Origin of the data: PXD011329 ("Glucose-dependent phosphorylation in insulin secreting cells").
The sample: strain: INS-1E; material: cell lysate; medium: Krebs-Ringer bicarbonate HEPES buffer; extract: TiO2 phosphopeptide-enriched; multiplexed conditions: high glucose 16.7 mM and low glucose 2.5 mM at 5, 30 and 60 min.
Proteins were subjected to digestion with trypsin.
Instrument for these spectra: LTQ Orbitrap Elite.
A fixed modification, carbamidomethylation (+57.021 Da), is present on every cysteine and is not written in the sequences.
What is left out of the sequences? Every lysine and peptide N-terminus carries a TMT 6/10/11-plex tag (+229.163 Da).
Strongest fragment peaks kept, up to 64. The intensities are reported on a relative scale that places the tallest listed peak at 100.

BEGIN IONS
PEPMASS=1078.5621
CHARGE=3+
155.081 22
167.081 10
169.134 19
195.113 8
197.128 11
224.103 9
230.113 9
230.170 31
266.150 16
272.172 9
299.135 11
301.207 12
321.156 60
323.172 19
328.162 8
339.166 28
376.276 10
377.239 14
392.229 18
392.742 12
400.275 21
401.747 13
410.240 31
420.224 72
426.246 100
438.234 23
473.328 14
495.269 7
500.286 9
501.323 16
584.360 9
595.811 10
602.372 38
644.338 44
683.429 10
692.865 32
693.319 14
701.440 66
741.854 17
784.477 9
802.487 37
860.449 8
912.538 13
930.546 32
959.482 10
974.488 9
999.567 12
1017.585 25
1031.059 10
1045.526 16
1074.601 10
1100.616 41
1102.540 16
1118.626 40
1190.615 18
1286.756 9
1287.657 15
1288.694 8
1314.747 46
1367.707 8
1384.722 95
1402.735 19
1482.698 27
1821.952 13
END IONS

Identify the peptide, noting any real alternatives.
AVTTVTQSTPVPGPSVPPPEELQVS(ph)PGPR
Est. probability: 99%

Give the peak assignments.
272.172 (y2), 426.246 (y4), 1482.698 (y13), 741.854 (y13^2), 301.207 (b1), 400.275 (b2), 501.323 (b3), 602.372 (b4), 701.440 (b5), 802.487 (b6), 930.546 (b7), 1017.585 (b8), 1118.626 (b9), 1314.747 (b11), 495.269 (y5-H3PO4), 1190.615 (y11-H3PO4), 595.811 (y11-H3PO4^2), 644.338 (y12-H3PO4^2), 1384.722 (y13-H3PO4), 692.865 (y13-H3PO4^2), 1821.952 (y18-H3PO4), 584.360 (b4-H2O), 683.429 (b5-H2O), 784.477 (b6-H2O), 912.538 (b7-H2O), 999.567 (b8-H2O), 1100.616 (b9-H2O), 473.328 (a3), 1286.756 (a11), 155.081 (internal PG), 169.134 (internal PV-CO), 195.113 (internal PP), 197.128 (internal PV), 230.113 (internal TQ), 339.166 (internal PGPS), 438.234 (internal PGPSV), 230.170 (tag ion)

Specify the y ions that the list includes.
y2, y4 and y13.

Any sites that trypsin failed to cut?
None.

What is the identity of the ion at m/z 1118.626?
mz=1118.626; ion=b9; description=the first 9 residues (AVTTVTQST), charge 1+

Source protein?
Host cell factor 1 (Hcfc1, D3ZN95), residues 1492 to 1520.